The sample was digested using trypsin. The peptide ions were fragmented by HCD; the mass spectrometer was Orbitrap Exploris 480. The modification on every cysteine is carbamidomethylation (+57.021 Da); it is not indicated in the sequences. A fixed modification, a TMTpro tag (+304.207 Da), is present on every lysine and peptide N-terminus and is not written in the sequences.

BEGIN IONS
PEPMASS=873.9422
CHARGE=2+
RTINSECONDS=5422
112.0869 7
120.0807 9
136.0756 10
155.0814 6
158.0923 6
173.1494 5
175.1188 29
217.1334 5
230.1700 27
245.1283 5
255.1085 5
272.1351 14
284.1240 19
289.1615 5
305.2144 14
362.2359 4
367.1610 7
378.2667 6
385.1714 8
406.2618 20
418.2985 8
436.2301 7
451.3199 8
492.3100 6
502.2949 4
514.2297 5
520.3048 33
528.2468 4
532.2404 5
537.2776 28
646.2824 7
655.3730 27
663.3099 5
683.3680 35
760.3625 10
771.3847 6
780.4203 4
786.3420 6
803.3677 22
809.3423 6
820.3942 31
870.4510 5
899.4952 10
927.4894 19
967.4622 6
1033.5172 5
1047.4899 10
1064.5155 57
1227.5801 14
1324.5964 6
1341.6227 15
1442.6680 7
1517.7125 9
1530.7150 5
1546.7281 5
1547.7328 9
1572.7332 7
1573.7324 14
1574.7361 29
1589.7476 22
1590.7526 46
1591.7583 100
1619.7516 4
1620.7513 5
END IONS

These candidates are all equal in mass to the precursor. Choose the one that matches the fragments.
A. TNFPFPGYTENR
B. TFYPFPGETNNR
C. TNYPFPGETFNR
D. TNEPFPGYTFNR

Final answer: C, TNYPFPGETFNR. Match counts for b and y ions: 6 for A, 4 for B, 14 for C and 8 for D.

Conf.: firm
Ion assignments:
- y1, 175.1188
- y2, 289.1615
- y3, 436.2301
- y4, 537.2776
- y7, 820.3942
- y8, 967.4622
- y9, 1064.5155
- y10, 1227.5801
- y11, 1341.6227
- b1, 406.2618
- b2, 520.3048
- b3, 683.3680
- b4, 780.4203
- b5, 927.4894
- y1-NH3, 158.0923
- y2-NH3, 272.1351
- y7-NH3, 803.3677
- y9-NH3, 1047.4899
- y11-NH3, 1324.5964
- b2-H2O, 502.2949
- a1, 378.2667
- a2, 492.3100
- a3, 655.3730
- a5, 899.4952
- PG internal, 155.0814
- PF-CO internal, 217.1334
- PF internal, 245.1283
- PGE internal, 284.1240
- PGET internal, 385.1714
- PFPGE internal, 528.2468
- PGETF internal, 532.2404
- PGETFN internal, 646.2824
- immonium R-NH3, 112.0869
- immonium F, 120.0807
- immonium Y, 136.0756
- cleaved tag, 305.2144